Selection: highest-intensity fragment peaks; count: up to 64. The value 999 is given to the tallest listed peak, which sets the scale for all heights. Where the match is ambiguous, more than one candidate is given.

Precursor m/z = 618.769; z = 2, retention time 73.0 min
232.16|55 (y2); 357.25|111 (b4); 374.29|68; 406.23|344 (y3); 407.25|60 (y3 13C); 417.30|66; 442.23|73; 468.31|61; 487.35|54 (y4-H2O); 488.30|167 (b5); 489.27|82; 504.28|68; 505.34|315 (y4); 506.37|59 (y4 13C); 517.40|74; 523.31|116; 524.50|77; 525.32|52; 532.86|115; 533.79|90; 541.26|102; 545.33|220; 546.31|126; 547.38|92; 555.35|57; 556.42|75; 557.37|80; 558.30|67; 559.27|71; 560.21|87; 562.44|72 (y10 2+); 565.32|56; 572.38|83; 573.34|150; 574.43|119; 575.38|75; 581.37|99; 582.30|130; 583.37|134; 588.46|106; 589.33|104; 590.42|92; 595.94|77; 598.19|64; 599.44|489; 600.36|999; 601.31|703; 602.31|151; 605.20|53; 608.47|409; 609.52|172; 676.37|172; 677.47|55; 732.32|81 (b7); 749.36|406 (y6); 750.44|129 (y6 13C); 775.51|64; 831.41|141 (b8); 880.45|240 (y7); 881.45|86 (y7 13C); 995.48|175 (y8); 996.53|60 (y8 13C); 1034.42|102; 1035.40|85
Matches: {"LGADMEDVC[Propionamide]GR": "90%"}
Modifications: propionamide on C9; Formula: C48H81N15O19S2; Bonds covered: 7 of 10; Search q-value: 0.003; Taxon: Homo sapiens; Order taken from the database: G2-A3, E6-D7, G10-R11

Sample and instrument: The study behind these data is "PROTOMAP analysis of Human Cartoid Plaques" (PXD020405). Biological source: Homo sapiens. Conditions of this sample: material: carotid atherosclerotic plaque tissue; clinical group: carotid atherosclerosis; method: SDS-PAGE in-gel tryptic digest, label-free LC-MS/MS; fraction: gel band 15. Proteins were subjected to digestion with trypsin. Fragmentation mode: CID. Low-resolution MS/MS; allow 0.5 m/z on fragment masses.